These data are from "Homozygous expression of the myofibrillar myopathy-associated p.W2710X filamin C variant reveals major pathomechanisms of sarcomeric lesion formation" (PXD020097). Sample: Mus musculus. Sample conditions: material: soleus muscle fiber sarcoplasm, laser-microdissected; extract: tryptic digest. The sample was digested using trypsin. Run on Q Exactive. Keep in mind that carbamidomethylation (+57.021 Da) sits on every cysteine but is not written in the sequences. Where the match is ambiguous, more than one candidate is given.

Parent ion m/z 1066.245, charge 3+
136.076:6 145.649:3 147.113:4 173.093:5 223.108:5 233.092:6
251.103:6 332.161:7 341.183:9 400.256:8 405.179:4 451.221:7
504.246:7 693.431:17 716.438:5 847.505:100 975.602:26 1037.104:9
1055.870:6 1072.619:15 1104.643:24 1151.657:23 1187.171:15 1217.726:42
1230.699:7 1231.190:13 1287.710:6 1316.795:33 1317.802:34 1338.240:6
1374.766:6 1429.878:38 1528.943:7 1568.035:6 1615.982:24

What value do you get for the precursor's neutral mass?
The m/z less the proton mass (1.00728), all multiplied by 3, is 3195.713 Da.

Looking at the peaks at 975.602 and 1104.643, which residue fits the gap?
The peaks are 129.041 apart, matching glutamate (E) with residue mass 129.043.

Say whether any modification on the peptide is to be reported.
The answer is no.

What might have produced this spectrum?
1. YSVTATNSAGTATENLSVIVLEKPGPPVGPVK	very high

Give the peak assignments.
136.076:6 [imm. Y] 145.649:3 [unknown] 147.113:4 [y(1)] 173.093:5 [int. TA] 223.108:5 [a(2)] 233.092:6 [b(2)-H2O]
251.103:6 [b(2)] 332.161:7 [b(3)-H2O] 341.183:9 [unknown] 400.256:8 [y(4)] 405.179:4 [unknown] 451.221:7 [b(4)]
504.246:7 [b(5)-H2O] 693.431:17 [y(7)] 716.438:5 [unknown] 847.505:100 [y(9)] 975.602:26 [y(10)] 1037.104:9 [y(20) 2+]
1055.870:6 [unknown] 1072.619:15 [y(21) 2+] 1104.643:24 [y(11)] 1151.657:23 [y(23) 2+] 1187.171:15 [y(24) 2+] 1217.726:42 [y(12)]
1230.699:7 [y(25) 2+] 1231.190:13 [unknown] 1287.710:6 [y(26) 2+] 1316.795:33 [y(13)] 1317.802:34 [y(13) iso1] 1338.240:6 [y(27) 2+]
1374.766:6 [unknown] 1429.878:38 [y(14)] 1528.943:7 [y(15)] 1568.035:6 [unknown] 1615.982:24 [y(16)]

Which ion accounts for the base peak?
The peak at m/z 847.505 is assigned to y(9), which represents the last 9 residues (PGPPVGPVK), charge 1+.

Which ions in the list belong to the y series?
y1, y4, y7, y9, y10, y11, y12, y13, y14, y15, y16, y20, y21, y23, y24, y25, y26 and y27.

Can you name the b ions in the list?
b2 and b4.